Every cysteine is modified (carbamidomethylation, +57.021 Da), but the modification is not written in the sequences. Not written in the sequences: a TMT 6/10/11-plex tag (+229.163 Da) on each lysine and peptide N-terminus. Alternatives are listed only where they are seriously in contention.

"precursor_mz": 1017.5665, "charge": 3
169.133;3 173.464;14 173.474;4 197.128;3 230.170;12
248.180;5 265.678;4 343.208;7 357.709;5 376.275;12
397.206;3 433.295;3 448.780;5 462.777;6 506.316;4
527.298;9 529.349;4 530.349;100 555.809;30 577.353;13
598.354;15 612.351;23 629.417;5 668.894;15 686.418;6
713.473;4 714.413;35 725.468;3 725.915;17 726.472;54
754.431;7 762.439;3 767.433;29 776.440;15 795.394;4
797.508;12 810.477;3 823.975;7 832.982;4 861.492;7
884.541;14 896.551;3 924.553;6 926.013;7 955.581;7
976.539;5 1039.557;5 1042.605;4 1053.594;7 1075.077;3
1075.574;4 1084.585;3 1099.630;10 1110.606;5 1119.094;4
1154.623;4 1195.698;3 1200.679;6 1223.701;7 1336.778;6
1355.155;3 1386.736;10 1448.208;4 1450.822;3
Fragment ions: [(376.275, "y1+ +K"), (433.295, "y2+ +G"), (530.349, "y3+ +P"), (265.678, "y3++"), (629.417, "y4+ +V"), (726.472, "y5+ +P"), (797.508, "y6+ +A"), (884.541, "y7+ +S"), (955.581, "y8+ +A"), (1042.605, "y9+ +S"), (1099.630, "y10+ +G"), (1200.679, "y11+ +T"), (1386.736, "y13+ +GE"), (506.316, "b2+ +YL"), (577.353, "b3+ +A"), (714.413, "b4+ +H"), (357.709, "b4++"), (924.553, "b6+ +PI"), (462.777, "b6++"), (1053.594, "b7+ +E"), (527.298, "b7++"), (1110.606, "b8+ +G"), (555.809, "b8++"), (1223.701, "b9+ +I"), (612.351, "b9++"), (1336.778, "b10+ +L"), (668.894, "b10++"), (1450.822, "b11+ +N"), (725.915, "b11++"), (776.440, "b12++ +T"), (832.982, "b13++ +I"), (861.492, "b14++ +G"), (926.013, "b15++ +E"), (976.539, "b16++ +T"), (767.433, "b12-H2O++"), (823.975, "b13-H2O++"), (1039.557, "b18-H2O++"), (1075.077, "b19-H2O++"), (1075.574, "b19-NH3++"), (1119.094, "b20-NH3++"), (686.418, "a4+"), (896.551, "a6+"), (1195.698, "a9+"), (169.133, "int PV-CO"), (197.128, "int PV"), (397.206, "int PIEG"), (230.170, "intact tag")]
Proposed sequence: YLAHPIEGILNTIGETGSASAPVPGK
Assignment confidence: very high, 99%
Mods: only the fixed ones; Chemical formula: C132[13C]8H226N32[15N]2O41; Theoretical neutral mass: 3049.6854 Da; Backbone bonds with an ion: 23 of 25; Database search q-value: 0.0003; Protein: 26S proteasome regulatory subunit-like protein (CTHT_0044010, G0S8Z7); Position in protein: 54-79; Neutral mass: 3049.678 Da; Order not shown by the fragments: Y1-L2, P5-I6

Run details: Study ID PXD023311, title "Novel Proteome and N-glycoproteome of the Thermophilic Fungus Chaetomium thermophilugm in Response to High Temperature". The sample was prepared from Thermochaetoides thermophila. Experimental condition: strain: CGMCC 3.17990; material: mycelium; medium: CCM medium; time: 3 days growth; temperature: 30, 50 and 55 °C mixed in one TMT set; fraction: 17. The proteins had been digested by trypsin. Instrument: Q Exactive Plus, HCD.